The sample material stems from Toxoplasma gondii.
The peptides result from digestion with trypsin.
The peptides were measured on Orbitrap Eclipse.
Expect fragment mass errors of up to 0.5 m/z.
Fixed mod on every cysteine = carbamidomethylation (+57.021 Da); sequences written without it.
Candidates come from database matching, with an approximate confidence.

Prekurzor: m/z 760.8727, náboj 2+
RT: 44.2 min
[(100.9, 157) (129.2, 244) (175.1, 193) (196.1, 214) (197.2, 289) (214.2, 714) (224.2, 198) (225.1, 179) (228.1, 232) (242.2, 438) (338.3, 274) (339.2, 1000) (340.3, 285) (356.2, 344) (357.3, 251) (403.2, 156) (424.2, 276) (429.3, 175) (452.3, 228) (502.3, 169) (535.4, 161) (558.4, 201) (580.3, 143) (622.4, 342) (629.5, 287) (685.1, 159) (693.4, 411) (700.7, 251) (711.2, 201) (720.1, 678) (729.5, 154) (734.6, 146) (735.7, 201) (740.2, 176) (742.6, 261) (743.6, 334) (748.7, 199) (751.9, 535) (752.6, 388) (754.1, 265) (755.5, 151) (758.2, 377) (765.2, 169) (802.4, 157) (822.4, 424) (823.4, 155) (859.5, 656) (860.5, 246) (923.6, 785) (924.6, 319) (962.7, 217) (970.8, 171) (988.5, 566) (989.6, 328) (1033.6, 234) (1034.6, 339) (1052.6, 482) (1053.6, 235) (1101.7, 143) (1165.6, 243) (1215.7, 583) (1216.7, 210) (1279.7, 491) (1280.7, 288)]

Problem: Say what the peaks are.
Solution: y1 (175.1), y4 (535.4), y5 (622.4), y6 (693.4), y7 (822.4), y8 (923.6), y9 (1052.6), y10 (1165.6), y11 (1279.7), b2 (242.2), b3 (356.2), b2-H2O (224.2), b3-H2O (338.3), b3-NH3 (339.2), b4-NH3 (452.3), b5-H2O (580.3), a2 (214.2), parent-H2O(2+) (751.9), y7 M+1 (823.4), y8 M+1 (924.6), y9 M+1 (1053.6), y11 M+1 (1280.7)

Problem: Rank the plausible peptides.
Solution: QLNLETEASNVM(ox)R - 99%